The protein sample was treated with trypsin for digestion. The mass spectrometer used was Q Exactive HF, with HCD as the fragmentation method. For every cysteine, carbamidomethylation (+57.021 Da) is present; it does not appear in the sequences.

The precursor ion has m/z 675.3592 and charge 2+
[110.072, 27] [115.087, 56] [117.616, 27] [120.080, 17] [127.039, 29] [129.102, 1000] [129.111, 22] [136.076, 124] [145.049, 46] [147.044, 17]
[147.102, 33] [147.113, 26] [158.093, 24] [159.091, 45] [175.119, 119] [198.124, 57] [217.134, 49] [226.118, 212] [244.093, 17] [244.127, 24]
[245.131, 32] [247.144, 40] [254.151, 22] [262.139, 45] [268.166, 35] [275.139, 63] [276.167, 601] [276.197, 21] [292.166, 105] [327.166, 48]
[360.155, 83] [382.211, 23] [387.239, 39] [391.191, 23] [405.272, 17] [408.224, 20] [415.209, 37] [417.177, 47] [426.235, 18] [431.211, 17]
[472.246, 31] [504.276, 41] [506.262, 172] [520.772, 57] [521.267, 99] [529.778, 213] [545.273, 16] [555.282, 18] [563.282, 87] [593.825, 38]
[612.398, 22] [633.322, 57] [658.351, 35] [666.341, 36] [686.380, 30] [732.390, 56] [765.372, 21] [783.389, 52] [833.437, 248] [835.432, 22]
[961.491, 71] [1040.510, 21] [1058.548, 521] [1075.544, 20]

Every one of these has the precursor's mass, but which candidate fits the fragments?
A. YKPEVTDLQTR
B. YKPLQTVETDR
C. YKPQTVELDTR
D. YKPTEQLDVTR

Answer: C

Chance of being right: 99%
Peaks accounted for: Imm-Y 136.076, y1-NH3 158.093, y1 175.119, internal PQ-CO 198.124, internal PQ 226.118, b2-NH3 275.139, y2 276.167, b2 292.166, internal PQT 327.166, y3 391.191, b7-NH3++ 415.209, internal PQTV 426.235, y8-H2O++ 472.246, y4 504.276, y9-H2O++ 520.772, y9-NH3++ 521.267, y9++ 529.778, y10++ 593.825, y5 633.322, y6 732.390, y7 833.437, y8 961.491, y9 1058.548